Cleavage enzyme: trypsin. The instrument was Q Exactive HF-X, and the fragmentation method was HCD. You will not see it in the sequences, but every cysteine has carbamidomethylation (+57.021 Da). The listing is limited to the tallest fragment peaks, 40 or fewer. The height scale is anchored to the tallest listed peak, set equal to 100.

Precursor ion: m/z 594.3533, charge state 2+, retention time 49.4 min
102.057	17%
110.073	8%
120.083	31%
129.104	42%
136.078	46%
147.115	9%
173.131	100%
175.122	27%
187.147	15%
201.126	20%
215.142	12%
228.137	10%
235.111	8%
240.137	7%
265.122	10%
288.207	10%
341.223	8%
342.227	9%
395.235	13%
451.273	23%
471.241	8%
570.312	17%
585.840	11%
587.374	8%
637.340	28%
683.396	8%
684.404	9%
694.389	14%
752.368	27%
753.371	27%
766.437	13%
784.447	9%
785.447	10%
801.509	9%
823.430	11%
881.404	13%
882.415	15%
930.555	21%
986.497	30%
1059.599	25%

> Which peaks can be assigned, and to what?
175.122,y(1)+ +R
288.207,y(2)+ +I
587.374,y(4)+ +WL
801.509,y(6)+ +TL
930.555,y(7)+ +E
1059.599,y(8)+ +E
240.137,b(2)-H2O+
585.840,precursor-NH3++
102.057,imm. E

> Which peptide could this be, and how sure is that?
KEETLWLIR, confident
Probable co-eluting peptide: LGYHVITLEDGEYIR [z=3] - y(3)+ 451.273, b(4)+ 471.241, b(5)+ 570.312, y(5)+ 637.340, b(6)+ 683.396, y(6)+ 752.368, b(7)+ 784.447